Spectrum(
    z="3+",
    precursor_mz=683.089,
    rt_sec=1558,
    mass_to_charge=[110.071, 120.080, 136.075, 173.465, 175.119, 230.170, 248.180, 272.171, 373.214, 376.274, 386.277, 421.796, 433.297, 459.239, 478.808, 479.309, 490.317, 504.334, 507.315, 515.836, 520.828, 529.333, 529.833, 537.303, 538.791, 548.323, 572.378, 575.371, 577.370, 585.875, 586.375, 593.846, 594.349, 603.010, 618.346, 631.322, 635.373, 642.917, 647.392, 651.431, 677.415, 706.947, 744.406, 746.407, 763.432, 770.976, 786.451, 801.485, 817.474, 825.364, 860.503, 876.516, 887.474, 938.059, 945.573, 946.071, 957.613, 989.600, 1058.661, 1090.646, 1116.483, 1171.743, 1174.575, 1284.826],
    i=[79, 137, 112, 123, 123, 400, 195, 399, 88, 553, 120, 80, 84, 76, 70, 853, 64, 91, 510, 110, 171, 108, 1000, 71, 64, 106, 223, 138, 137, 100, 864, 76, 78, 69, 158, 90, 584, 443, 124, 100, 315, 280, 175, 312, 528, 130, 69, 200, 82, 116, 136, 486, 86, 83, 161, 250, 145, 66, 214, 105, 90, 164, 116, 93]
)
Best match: [TMT6plex]-K[TMT6plex]LAADTILQQMK[TMT6plex]
Estimated confidence: 99%
PTMs: a TMT 6/10/11-plex tag on the N-terminus, a TMT 6/10/11-plex tag on K1 and a TMT 6/10/11-plex tag on K12
Chemical formula: C83[13C]12H166N19[15N]3O24S
Intensity explained: 65%
Backbone bonds with an ion: 9 of 11
Protein: Isoleucine--tRNA ligase, mitochondrial (CTHT_0073700, G0SHX4)
Location: 527-538
Species: Chaetomium thermophilum
Order not fixed by the main ion series: K1-A3
Fragment matches:
230.170  whole tag
376.274  y1
386.277  b3^2
421.796  b4^2
479.309  b5^2
507.315  y2
520.828  b6-18^2
529.833  b6^2
577.370  b7-18^2
586.375  b7^2
618.346  y3-17
635.373  y3
642.917  b8^2
677.415  p-17^3
706.947  b9^2
746.407  y4-17
763.432  y4
770.976  b10^2
876.516  y5
957.613  b5
989.600  y6
1058.661  b6
1090.646  y7
1171.743  b7
1284.826  b8

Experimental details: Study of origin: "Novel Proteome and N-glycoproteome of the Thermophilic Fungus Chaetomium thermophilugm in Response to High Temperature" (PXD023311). The origin of the sample is Thermochaetoides thermophila. Conditions of this sample: strain: CGMCC 3.17990; material: mycelium; medium: CCM medium; time: 3 days growth; temperature: 30, 50 and 55 °C mixed in one TMT set; fraction: 7. Cleaved with trypsin. Instrument and fragmentation method: Q Exactive Plus, HCD.